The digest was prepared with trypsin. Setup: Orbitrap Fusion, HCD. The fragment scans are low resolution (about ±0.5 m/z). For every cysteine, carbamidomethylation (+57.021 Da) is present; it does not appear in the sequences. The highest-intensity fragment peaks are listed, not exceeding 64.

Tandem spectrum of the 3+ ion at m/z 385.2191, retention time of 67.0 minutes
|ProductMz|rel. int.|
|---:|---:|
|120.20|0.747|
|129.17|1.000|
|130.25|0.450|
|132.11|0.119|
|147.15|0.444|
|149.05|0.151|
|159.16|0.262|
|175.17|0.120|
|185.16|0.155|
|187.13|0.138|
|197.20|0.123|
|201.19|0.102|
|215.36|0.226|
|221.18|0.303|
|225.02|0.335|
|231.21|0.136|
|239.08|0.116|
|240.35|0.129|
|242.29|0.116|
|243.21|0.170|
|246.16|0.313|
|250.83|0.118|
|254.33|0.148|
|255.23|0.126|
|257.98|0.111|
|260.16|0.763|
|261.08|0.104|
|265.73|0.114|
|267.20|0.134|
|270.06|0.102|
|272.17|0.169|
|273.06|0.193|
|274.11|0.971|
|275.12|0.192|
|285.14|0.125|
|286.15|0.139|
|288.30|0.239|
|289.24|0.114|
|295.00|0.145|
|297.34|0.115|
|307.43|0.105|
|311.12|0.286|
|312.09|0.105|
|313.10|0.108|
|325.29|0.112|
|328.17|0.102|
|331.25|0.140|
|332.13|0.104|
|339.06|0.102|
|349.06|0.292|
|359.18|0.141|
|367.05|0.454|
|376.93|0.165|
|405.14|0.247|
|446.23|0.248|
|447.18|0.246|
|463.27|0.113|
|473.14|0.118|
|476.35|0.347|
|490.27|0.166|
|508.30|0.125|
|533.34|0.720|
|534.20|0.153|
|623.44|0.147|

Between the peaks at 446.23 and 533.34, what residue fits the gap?
The peaks are 87.11 apart, matching serine (S) with residue mass 87.03.

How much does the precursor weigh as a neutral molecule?
Computed: 1152.635 Da. Method: (m/z − 1.00728) × 3.

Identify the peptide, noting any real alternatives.
MKFTLSWLK 95%

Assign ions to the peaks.
120.20	immonium F
129.17	y1-H2O
147.15	y1
159.16	immonium W
243.21	y2-NH3 or b2-NH3
260.16	b2 or y2
267.20	y4++
446.23	y3
508.30	b4
533.34	y4
534.20	y4 isotope

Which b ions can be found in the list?
b4.